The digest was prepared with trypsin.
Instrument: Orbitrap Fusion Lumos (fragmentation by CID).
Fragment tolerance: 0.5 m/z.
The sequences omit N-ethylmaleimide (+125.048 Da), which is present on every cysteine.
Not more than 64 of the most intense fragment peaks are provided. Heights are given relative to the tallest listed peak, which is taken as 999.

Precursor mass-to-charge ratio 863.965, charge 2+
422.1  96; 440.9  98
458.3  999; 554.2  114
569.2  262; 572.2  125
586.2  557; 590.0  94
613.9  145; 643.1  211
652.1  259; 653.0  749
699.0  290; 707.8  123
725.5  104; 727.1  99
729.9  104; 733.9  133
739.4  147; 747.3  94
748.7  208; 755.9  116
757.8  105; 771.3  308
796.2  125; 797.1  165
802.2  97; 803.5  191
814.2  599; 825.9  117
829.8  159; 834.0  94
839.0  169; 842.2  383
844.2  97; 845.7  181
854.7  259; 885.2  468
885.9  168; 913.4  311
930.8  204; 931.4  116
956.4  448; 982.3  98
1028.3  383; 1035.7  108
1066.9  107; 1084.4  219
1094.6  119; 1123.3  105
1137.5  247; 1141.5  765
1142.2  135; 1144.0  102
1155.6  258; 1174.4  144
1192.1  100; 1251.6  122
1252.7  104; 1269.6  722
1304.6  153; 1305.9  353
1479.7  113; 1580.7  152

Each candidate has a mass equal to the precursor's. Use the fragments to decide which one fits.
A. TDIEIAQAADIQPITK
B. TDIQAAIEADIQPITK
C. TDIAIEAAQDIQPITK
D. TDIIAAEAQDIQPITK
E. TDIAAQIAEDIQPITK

A
A count of matched b and y ions gives 19 for A, 13 for B, 13 for C, 14 for D and 11 for E.

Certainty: 0.99
Matched peaks: 440.9 (b4-H2O); 458.3 (y4); 554.2 (b5-H2O); 569.2 (y5-NH3 or y11-H2O(2+)); 572.2 (b5); 586.2 (y5); 643.1 (b6); 755.9 (y14(2+)); 771.3 (b7); 814.2 (y7); 842.2 (b8); 854.7 (parent-H2O(2+)); 885.2 (y8); 913.4 (b9); 956.4 (y9); 1028.3 (b10); 1084.4 (y10); 1123.3 (b11-H2O); 1137.5 (y11-H2O); 1141.5 (b11); 1155.6 (y11); 1251.6 (y12-NH3 or b12-H2O); 1269.6 (b12); 1479.7 (b14); 1580.7 (b15)